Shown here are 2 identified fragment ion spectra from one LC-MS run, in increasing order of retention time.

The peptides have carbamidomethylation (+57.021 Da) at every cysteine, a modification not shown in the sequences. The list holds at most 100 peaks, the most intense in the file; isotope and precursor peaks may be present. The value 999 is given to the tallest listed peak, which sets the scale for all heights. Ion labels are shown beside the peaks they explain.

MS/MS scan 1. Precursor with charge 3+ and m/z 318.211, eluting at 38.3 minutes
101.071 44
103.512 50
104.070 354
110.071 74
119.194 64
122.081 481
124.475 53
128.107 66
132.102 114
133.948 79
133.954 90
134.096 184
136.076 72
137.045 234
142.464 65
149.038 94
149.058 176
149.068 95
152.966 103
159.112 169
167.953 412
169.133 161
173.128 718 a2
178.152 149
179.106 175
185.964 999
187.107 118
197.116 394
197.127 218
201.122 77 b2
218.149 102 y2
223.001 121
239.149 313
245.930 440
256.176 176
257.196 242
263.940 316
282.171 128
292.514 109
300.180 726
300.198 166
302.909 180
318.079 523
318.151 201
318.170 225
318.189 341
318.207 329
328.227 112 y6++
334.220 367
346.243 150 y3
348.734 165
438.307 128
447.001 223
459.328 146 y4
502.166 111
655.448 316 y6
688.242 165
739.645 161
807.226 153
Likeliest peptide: SLPPVLKAK (confidence 0.90)

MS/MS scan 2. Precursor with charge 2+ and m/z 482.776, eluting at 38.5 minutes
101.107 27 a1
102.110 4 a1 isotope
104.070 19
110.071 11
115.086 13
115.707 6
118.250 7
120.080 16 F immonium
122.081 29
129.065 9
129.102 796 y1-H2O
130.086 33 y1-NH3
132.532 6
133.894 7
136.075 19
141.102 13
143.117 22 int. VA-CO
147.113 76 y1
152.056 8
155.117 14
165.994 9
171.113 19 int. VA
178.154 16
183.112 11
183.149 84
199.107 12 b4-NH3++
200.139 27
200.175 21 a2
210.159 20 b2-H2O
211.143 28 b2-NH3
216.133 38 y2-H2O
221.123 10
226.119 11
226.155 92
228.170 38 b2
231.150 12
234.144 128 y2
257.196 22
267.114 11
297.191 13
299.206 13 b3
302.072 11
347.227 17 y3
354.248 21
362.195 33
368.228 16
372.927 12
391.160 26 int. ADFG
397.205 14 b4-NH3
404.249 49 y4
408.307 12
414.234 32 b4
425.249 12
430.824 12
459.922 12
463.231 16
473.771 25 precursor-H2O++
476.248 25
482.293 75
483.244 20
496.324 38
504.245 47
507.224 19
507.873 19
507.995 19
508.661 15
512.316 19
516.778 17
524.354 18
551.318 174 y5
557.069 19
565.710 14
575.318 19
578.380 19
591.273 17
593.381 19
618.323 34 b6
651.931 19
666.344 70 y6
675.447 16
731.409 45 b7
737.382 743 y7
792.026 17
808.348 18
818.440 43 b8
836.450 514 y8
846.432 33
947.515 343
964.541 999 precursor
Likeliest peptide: KVADFGLSK (confidence 0.99)

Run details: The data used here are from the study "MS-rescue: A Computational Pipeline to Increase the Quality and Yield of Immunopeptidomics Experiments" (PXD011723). The sample material stems from Homo sapiens. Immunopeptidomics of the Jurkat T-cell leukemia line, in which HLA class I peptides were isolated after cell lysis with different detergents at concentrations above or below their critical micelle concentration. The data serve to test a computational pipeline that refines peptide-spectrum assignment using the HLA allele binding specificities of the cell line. Detergent lysis, W6/32 anti-HLA class I immunoprecipitation, acid elution, reversed-phase prefractionation pooled into two fractions (odd/even), nano-UPLC-MS/MS on Orbitrap Fusion Lumos, unspecific cleavage, label-free. Data were acquired on peptides that had not been treated with a protease. Spectra were acquired on Orbitrap Fusion Lumos.